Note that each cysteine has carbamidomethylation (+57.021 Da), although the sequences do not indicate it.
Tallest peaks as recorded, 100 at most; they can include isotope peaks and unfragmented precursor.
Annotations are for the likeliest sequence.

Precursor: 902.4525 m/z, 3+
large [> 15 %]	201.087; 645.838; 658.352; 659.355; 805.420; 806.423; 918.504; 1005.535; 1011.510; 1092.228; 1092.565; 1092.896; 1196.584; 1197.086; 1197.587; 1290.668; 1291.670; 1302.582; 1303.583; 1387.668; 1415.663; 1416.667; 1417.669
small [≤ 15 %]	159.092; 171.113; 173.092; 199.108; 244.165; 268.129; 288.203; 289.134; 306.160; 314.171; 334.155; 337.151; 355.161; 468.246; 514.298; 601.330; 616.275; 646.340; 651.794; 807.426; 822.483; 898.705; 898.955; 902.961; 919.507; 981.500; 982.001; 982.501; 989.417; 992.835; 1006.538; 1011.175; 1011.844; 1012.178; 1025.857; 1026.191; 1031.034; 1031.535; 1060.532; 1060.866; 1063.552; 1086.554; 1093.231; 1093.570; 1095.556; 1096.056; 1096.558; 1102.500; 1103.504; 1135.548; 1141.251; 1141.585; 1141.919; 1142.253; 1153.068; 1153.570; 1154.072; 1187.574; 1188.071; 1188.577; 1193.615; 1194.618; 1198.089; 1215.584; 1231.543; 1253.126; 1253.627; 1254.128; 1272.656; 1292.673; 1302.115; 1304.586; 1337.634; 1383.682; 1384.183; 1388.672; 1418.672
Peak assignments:
internal-PT-CO: 171.113
a2+: 173.092
internal-PT: 199.108
b2+: 201.087
y2+: 288.203
b3+: 314.171
y4+: 514.298
y5+: 601.330
b11++: 616.275
y12++: 645.838
y12++ M+1: 646.340
b12++: 651.794
y6+: 658.352
y6+ M+1: 659.355
y7+: 805.420
y7+ M+1: 806.423
y7+ M+2: 807.426
y8+: 918.504
y8+ M+1: 919.507
y18++: 981.500
y18++ M+1: 982.001
y18++ M+2: 982.501
y9+: 1005.535
y9+ M+1: 1006.538
y19++: 1031.034
y19++ M+1: 1031.535
y20-H2O++: 1086.554
y10+: 1092.565
y10+ M+1: 1093.570
y20++: 1095.556
y20++ M+1: 1096.056
y20++ M+2: 1096.558
y21++: 1153.068
y21++ M+1: 1153.570
y21++ M+2: 1154.072
y22-H2O++: 1187.574
y22-H2O++ M+1: 1188.071
y22-H2O++ M+2: 1188.577
y11+: 1193.615
y11+ M+1: 1194.618
y22++: 1196.584
y22++ M+1: 1197.086
y22++ M+2: 1197.587
y22++ M+3: 1198.089
b11+: 1231.543
y23++: 1253.126
y23++ M+1: 1253.627
y23++ M+2: 1254.128
y12-H2O+: 1272.656
y12+: 1290.668
y12+ M+1: 1291.670
y12+ M+2: 1292.673
b12+: 1302.582
b12+ M+1: 1303.583
b12+ M+2: 1304.586
a13+: 1387.668
a13+ M+1: 1388.672
b13+: 1415.663
b13+ M+1: 1416.667
b13+ M+2: 1417.669
b13+ M+3: 1418.672
Best match: AEISDEVTDRDALPTSSLFGSPELR (very likely, 90%)
Modifications: none; Calculated monoisotopic mass: 2704.3192 Da; Error: +6.1 ppm; Intensity explained: 77%; Neutral mass: 2704.336 Da

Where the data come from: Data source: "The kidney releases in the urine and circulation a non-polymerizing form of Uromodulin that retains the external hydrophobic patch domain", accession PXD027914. Sample conditions: organism: Homo sapiens; method: Orbitrap Fusion Lumos, trypsin digest, EThcD. The sample was digested using trypsin. The method of fragmentation was HCD.